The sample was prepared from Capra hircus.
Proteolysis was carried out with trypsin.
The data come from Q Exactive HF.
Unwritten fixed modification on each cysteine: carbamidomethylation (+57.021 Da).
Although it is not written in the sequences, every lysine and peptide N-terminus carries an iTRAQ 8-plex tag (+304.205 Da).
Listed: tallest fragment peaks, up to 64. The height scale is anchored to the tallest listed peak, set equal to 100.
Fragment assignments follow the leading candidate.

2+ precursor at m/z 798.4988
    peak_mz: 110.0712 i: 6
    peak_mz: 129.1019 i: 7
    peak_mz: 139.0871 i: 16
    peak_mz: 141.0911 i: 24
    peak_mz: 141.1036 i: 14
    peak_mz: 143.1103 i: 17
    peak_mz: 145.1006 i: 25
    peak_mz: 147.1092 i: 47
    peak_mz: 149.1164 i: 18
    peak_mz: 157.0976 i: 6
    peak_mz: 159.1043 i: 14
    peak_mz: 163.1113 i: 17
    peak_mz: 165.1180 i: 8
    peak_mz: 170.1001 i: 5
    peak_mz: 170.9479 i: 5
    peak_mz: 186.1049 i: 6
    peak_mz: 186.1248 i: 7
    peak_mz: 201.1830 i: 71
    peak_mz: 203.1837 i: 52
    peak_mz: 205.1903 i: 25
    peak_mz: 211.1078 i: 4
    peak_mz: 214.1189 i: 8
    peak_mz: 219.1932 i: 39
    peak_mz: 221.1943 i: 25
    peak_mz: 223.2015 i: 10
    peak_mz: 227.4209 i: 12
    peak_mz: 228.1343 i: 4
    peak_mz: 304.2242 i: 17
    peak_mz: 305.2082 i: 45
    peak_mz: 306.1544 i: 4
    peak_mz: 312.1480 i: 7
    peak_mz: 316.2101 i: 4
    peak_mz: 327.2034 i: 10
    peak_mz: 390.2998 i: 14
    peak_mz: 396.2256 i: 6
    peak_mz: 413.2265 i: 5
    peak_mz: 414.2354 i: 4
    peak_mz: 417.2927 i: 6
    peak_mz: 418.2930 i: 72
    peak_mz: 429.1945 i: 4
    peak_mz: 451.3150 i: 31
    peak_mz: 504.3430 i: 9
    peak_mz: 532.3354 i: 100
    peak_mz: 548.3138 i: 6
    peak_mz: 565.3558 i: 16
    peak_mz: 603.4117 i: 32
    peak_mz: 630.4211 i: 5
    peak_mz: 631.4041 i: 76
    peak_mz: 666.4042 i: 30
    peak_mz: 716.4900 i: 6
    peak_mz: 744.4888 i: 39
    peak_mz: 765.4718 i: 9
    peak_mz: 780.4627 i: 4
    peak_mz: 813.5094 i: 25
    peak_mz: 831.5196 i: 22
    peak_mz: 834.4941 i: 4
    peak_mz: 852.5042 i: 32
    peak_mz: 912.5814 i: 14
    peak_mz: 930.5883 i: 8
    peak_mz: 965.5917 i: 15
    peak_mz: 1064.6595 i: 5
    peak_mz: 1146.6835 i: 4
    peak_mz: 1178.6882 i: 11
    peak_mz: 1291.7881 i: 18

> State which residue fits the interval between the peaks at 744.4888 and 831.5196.
A residue mass of 87.0320, that of serine (S), matches the observed gap of 87.0308.

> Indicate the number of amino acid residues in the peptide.
Residue count: 9.

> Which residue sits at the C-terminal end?
K, that is, lysine.

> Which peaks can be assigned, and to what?
451.3150 (y1), 565.3558 (y2), 666.4042 (y3), 765.4718 (y4), 852.5042 (y5), 965.5917 (y6), 1064.6595 (y7), 1178.6882 (y8), 418.2930 (b1), 532.3354 (b2), 631.4041 (b3), 744.4888 (b4), 831.5196 (b5), 930.5883 (b6), 834.4941 (y5-H2O), 813.5094 (b5-H2O), 912.5814 (b6-H2O), 390.2998 (a1), 504.3430 (a2), 603.4117 (a3), 716.4900 (a4), 214.1189 (int. NV), 327.2034 (int. NVI), 414.2354 (int. NVIS), 305.2082 (intact tag)

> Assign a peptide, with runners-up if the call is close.
INVISVTNK
P(correct): 0.99